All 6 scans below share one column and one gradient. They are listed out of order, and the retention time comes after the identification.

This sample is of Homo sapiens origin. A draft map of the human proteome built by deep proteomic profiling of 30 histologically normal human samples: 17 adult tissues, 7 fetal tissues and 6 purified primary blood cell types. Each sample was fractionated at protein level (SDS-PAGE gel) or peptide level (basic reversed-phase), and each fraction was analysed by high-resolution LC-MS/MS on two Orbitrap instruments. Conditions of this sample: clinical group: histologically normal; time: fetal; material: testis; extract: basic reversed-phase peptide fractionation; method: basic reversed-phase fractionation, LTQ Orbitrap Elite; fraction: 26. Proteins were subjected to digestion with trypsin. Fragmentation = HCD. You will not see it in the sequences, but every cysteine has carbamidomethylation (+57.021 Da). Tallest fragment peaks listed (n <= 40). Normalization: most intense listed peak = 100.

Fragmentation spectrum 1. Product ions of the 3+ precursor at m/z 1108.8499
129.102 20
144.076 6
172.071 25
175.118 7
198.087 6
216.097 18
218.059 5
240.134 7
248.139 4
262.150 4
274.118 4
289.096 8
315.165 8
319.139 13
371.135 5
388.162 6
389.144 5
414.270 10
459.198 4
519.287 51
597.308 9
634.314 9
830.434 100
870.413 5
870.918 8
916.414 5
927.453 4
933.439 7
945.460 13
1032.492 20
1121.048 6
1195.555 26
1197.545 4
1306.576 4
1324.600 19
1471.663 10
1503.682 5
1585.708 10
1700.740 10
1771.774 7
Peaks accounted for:
| m/z | ion |
|---|---|
| 175.118 | y1 |
| 262.150 | y2 |
| 519.287 | y5 |
| 634.314 | y6 |
| 830.434 | y8 |
| 945.460 | y9 |
| 1032.492 | y10 |
| 1195.555 | y11 |
| 1324.600 | y12 |
| 1471.663 | y13 |
| 1585.708 | y14 |
| 1700.740 | y15 |
| 1771.774 | y16 |
| 172.071 | b1 |
| 319.139 | b2 |
| 933.439 | b8 |
| 1197.545 | b10 |
| 870.413 | b15++ |
| 1306.576 | y12-H2O |
| 388.162 | b3-H2O |
| 389.144 | b3-NH3 |
| 459.198 | b4-H2O |
| 916.414 | b8-NH3 |
| 144.076 | a1 |
| 315.165 | internal KAD |
| 870.918 | b15++ M+1 |
Peptide: (+43.01)-QFSANDKVYTVEKADNFEYSDPVDGSISR
Posterior probability: 99%
Retention time: 46.3 min

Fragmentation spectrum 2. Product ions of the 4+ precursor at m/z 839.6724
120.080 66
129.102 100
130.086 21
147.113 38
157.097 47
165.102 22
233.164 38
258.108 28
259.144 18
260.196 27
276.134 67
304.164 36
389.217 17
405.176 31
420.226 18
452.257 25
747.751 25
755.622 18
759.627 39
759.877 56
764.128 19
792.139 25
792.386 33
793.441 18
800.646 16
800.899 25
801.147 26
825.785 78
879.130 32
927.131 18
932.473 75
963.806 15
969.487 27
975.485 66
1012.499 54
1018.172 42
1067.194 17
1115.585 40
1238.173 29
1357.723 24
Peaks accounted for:
| m/z | ion |
|---|---|
| 147.113 | y1 |
| 260.196 | y2 |
| 420.226 | y3 |
| 452.257 | y7++ |
| 1115.585 | y9 |
| 1357.723 | y12 |
| 747.751 | y20+++ |
| 793.441 | y21+++ |
| 1238.173 | y22++ |
| 825.785 | y22+++ |
| 879.130 | y23+++ |
| 932.473 | y24+++ |
| 975.485 | y25+++ |
| 1018.172 | y26+++ |
| 1067.194 | y27+++ |
| 800.646 | y27++++ |
| 157.097 | b1 |
| 304.164 | b2 |
| 130.086 | y1-NH3 |
| 129.102 | a1 |
| 258.108 | internal QE |
| 276.134 | internal FQ |
| 405.176 | internal FQE |
| 120.080 | immonium F |
| 800.899 | y27++++ M+1 |
| 801.147 | y27++++ M+2 |
Peptide: (+43.01)-LFQECCPHSTDRVVLIGGKPDRVVECIK
Posterior probability: 99%
Retention time: 44.0 min

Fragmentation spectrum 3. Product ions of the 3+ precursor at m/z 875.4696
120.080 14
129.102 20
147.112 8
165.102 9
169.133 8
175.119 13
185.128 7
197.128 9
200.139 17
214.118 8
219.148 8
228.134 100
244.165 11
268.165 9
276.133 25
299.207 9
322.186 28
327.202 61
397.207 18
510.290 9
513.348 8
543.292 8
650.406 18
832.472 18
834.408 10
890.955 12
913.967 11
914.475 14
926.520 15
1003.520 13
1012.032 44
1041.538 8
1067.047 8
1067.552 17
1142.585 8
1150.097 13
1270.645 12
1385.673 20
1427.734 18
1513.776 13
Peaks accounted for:
| m/z | ion |
|---|---|
| 147.112 | y1 |
| 244.165 | y2 |
| 513.348 | y4 |
| 650.406 | y5 |
| 926.520 | y7 |
| 1041.538 | y8 |
| 1142.585 | y9 |
| 1270.645 | y10 |
| 1385.673 | y11 |
| 1513.776 | y12 |
| 913.967 | y15++ |
| 1012.032 | y17++ |
| 228.134 | b2 |
| 327.202 | b3 |
| 129.102 | y1-H2O |
| 1003.520 | y17-NH3++ |
| 1067.047 | y18-H2O++ |
| 1067.552 | y18-NH3++ |
| 914.475 | b16-H2O++ |
| 200.139 | a2 |
| 299.207 | a3 |
| 169.133 | internal PV-CO |
| 197.128 | internal PV |
| 268.165 | internal PVA |
| 276.133 | internal FQ |
| 397.207 | internal PVAE |
| 510.290 | internal PVAEL |
| 120.080 | immonium F |
Peptide: (+43.01)-ALVFQPVAELKDQTDFEHRIPK
Posterior probability: 99%
Retention time: 54.6 min

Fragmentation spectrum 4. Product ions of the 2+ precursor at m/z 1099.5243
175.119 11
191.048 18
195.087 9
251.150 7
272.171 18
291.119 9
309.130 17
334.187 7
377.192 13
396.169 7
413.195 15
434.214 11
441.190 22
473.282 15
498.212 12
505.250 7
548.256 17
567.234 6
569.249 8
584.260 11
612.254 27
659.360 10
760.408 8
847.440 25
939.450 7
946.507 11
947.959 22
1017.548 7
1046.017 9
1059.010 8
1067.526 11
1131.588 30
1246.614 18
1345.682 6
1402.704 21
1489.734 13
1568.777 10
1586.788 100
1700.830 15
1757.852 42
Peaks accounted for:
| m/z | ion |
|---|---|
| 175.119 | y1 |
| 473.282 | y5 |
| 659.360 | y6 |
| 760.408 | y7 |
| 847.440 | y8 |
| 946.507 | y9 |
| 1017.548 | y10 |
| 1131.588 | y11 |
| 1246.614 | y12 |
| 1345.682 | y13 |
| 1402.704 | y14 |
| 1489.734 | y15 |
| 1586.788 | y16 |
| 1700.830 | y17 |
| 1757.852 | y18 |
| 947.959 | y19++ |
| 191.048 | b1 |
| 441.190 | b3 |
| 498.212 | b4 |
| 612.254 | b5 |
| 1568.777 | y16-H2O |
| 939.450 | y19-NH3++ |
| 377.192 | b3-CH4SO |
| 434.214 | b4-CH4SO |
| 548.256 | b5-CH4SO |
| 413.195 | a3 |
| 584.260 | a5 |
| 1067.526 | prec-CH4SO++ |
| 195.087 | internal HG |
| 251.150 | internal IH |
| 309.130 | internal HGN |
Peptide: (+43.01)-M(+15.99)IHGNPSGVDNAVSTWGGALR
Posterior probability: 99%
Retention time: 47.9 min

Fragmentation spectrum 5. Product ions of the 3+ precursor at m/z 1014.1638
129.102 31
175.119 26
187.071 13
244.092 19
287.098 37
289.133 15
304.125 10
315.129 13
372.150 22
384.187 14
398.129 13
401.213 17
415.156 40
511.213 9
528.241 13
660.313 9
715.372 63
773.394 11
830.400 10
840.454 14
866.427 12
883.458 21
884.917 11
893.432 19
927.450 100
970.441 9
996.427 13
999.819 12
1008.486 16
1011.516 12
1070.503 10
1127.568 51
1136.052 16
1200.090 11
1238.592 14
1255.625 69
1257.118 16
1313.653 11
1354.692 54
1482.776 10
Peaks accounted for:
| m/z | ion |
|---|---|
| 175.119 | y1 |
| 401.213 | y3 |
| 715.372 | y7 |
| 830.400 | y8 |
| 927.450 | y9 |
| 1127.568 | y11 |
| 1255.625 | y12 |
| 1354.692 | y13 |
| 1482.776 | y14 |
| 1136.052 | y21++ |
| 1200.090 | y22++ |
| 1257.118 | y23++ |
| 1313.653 | y24++ |
| 287.098 | b3 |
| 415.156 | b4 |
| 528.241 | b5 |
| 883.458 | b8 |
| 1011.516 | b9 |
| 893.432 | b16++ |
| 384.187 | y3-NH3 |
| 1238.592 | y12-NH3 |
| 1070.503 | y20-H2O++ |
| 398.129 | b4-NH3 |
| 511.213 | b5-NH3 |
| 866.427 | b8-NH3 |
| 884.917 | b16-NH3++ |
| 1008.486 | prec-NH3+++ |
| 187.071 | internal GE |
| 244.092 | internal QD |
| 289.133 | internal CK |
| 315.129 | internal GEQ |
| 372.150 | internal QQD |
Peptide: (+43.01)-GGEQINKIQQDSGCKVQISPDSGGLPER
Posterior probability: 99%
Retention time: 37.8 min

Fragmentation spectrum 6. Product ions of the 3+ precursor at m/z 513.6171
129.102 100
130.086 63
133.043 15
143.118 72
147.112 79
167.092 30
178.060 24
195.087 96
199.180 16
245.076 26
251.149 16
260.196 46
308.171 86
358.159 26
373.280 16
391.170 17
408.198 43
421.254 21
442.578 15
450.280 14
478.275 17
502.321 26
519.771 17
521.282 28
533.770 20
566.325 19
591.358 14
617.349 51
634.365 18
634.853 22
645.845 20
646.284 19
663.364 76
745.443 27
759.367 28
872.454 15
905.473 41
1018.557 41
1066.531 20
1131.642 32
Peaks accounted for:
| m/z | ion |
|---|---|
| 147.112 | y1 |
| 260.196 | y2 |
| 373.280 | y3 |
| 502.321 | y4 |
| 617.349 | y5 |
| 745.443 | y6 |
| 905.473 | y7 |
| 1018.557 | y8 |
| 1131.642 | y9 |
| 566.325 | y9++ |
| 634.853 | y10++ |
| 663.364 | y11++ |
| 442.578 | y11+++ |
| 408.198 | b4 |
| 521.282 | b5 |
| 634.365 | b6 |
| 129.102 | y1-H2O |
| 130.086 | y1-NH3 |
| 167.092 | internal GH-CO |
| 195.087 | internal GH |
| 245.076 | internal DE |
| 251.149 | internal HL |
| 308.171 | internal IGH |
| 358.159 | internal DEL |
| 421.254 | internal IGHL |
| 133.043 | immonium C(cam) |
Peptide: (+43.01)-GIGHLLCKDELLK
Posterior probability: 99%
Retention time: 46.1 min